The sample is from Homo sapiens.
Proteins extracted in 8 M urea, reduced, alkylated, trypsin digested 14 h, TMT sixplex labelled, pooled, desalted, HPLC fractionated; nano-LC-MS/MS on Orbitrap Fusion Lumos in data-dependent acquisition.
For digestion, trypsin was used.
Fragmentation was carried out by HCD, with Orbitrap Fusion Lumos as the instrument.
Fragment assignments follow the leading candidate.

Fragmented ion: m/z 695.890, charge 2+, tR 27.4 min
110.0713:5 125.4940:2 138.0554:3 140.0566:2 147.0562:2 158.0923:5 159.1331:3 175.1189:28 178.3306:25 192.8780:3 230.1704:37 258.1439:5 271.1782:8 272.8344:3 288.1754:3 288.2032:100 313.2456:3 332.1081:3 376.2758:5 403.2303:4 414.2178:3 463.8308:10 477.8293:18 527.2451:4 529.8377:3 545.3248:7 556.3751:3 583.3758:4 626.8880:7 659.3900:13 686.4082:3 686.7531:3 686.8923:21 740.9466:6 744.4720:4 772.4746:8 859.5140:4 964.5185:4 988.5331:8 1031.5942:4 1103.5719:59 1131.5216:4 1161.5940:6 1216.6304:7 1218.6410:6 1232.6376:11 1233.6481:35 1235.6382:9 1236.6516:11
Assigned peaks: 175.12 = y1 +R, 288.20 = y2 +L, 403.23 = y3 +D, 545.32 = y7++, 659.39 = b4, 772.47 = b5 +I, 859.51 = b6 +S, 988.53 = b7 +E, 1103.57 = b8 +D, 158.09 = y1-NH3, 271.18 = y2-NH3, 686.89 = parent-H2O++, 332.11 = internal SED, 230.17 = tag ion
Peptide: ATEK[TMT6plex]ISEDLR
Probability: 0.99
Mods: a TMT 6/10/11-plex tag on K4
Calculated mass: 1389.7666 Da
Bonds covered: 7 of 9
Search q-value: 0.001
Neutral mass: 1389.765 Da
Order taken from the database: A1-E3